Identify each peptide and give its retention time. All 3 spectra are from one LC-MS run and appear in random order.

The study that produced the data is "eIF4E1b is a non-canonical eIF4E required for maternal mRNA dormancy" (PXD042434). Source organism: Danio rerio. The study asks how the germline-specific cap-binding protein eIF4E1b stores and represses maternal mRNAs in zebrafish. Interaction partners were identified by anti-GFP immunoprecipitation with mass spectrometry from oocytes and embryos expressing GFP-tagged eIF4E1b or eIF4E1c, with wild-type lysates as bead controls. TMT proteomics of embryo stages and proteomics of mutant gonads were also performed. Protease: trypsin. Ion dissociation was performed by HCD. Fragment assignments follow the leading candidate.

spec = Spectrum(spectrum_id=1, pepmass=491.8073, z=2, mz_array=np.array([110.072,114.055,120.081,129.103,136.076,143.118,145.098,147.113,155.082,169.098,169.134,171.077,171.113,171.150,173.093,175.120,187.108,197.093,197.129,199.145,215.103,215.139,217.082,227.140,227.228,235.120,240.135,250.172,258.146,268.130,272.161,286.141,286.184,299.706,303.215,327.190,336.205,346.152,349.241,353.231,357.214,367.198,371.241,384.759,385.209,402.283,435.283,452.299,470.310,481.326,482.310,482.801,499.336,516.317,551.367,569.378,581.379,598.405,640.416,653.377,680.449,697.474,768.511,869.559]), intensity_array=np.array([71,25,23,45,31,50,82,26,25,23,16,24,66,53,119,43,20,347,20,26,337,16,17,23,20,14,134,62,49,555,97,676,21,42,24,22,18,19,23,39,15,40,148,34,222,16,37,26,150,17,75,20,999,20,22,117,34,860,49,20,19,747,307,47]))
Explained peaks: {"499.336": "y4", "598.405": "y5", "697.474": "y6", "286.141": "b3", "268.130": "b3-H2O", "197.093": "b2-H2O", "215.103": "b2", "768.511": "y7", "385.209": "b4", "173.093": "internal-TA", "272.161": "internal-TAV", "145.098": "internal-TA-CO", "482.310": "y4-NH3", "171.113": "internal-AV", "250.172": "y4^2+", "171.150": "internal-VV-CO", "143.118": "internal-AV-CO", "258.146": "a3", "869.559": "y8", "129.103": "y1-H2O", "299.706": "y5^2+", "367.198": "b4-H2O", "353.231": "internal-PVR", "435.283": "y8^2+", "384.759": "y7^2+", "581.379": "y5-NH3", "199.145": "internal-VV", "147.113": "y1", "452.299": "internal-VPVR", "155.082": "internal-TA-H2O", "114.055": "b1", "303.215": "y2", "349.241": "y6^2+", "197.129": "internal-VP", "482.801": "p-H2O^2+", "187.108": "a2", "680.449": "y6-NH3", "481.326": "y4-H2O", "169.134": "internal-VP-CO", "402.283": "y3", "357.214": "a4"}
ID: (+42.01)-ATAVVPVRK (99%)
Elution time: 37.9 minutes

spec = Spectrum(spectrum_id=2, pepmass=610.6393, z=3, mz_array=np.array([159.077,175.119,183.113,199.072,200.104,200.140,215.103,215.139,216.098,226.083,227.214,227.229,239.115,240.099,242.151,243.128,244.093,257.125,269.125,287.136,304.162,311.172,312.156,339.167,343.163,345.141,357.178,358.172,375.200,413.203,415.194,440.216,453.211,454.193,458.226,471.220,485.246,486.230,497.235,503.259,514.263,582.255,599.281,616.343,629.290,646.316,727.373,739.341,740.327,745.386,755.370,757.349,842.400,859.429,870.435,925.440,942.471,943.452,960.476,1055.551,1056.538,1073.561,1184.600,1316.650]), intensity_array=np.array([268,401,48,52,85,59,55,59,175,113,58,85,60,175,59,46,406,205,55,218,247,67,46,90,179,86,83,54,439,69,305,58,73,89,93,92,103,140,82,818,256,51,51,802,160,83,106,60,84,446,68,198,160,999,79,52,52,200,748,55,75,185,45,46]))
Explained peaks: {"859.429": "y7", "503.259": "y4", "616.343": "y5", "960.476": "y8", "745.386": "y6", "375.200": "y3", "244.093": "internal-DQ", "175.119": "y1", "415.194": "b4", "159.077": "b2", "514.263": "b5", "304.162": "y2", "287.136": "b3", "257.125": "internal-QQ", "943.452": "y8-NH3", "757.349": "b7", "1073.561": "y9", "343.163": "internal-QVD", "216.098": "internal-TN", "842.400": "y7-NH3", "629.290": "b6", "486.230": "y4-NH3", "727.373": "y6-H2O", "485.246": "y4-H2O", "458.226": "internal-DQLT", "471.220": "internal-QQVD", "345.141": "internal-TNE", "200.104": "internal-AQ", "740.327": "b7-NH3", "357.178": "internal-DQL", "497.235": "b5-NH3", "870.435": "b8", "1056.538": "y9-NH3", "739.341": "b7-H2O", "215.139": "internal-LT", "242.151": "internal-QL", "215.103": "internal-VD", "269.125": "b3-H2O", "1055.551": "y9-H2O", "358.172": "y3-NH3", "942.471": "y8-H2O", "243.128": "y4-H2O^2+", "1316.650": "y11", "1184.600": "y10-NH3"}
ID: SAQQVDQLTNELQAER (99%)
Elution time: 72.0 minutes

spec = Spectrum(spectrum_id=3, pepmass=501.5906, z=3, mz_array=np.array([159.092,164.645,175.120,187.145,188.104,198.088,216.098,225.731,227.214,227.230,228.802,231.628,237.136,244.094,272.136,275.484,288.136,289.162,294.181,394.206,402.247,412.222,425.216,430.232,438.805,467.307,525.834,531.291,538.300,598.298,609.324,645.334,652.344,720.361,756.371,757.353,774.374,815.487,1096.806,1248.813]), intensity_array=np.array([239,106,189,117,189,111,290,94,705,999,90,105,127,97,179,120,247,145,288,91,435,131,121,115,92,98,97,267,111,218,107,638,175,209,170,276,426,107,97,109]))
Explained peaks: {"645.334": "y5", "402.247": "y3", "774.374": "y6", "216.098": "b2", "757.353": "y6-NH3", "531.291": "y4", "288.136": "internal-TW", "159.092": "immonium W", "598.298": "b5-H2O", "175.120": "y1", "188.104": "a2", "272.136": "y2-NH3", "756.371": "y6-H2O", "289.162": "y2", "412.222": "b4-H2O", "430.232": "b4", "198.088": "b2-H2O", "244.094": "internal-EN"}
ID: NTITWLENELNR (99%)
Another precursor seems to contribute: HVSTLNIQLSDFK/3 at m/z 501.27, with b2 237.136, y2 294.181, b4 425.216, b5 538.300, y5 609.324, b6 652.344
Elution time: 104.4 minutes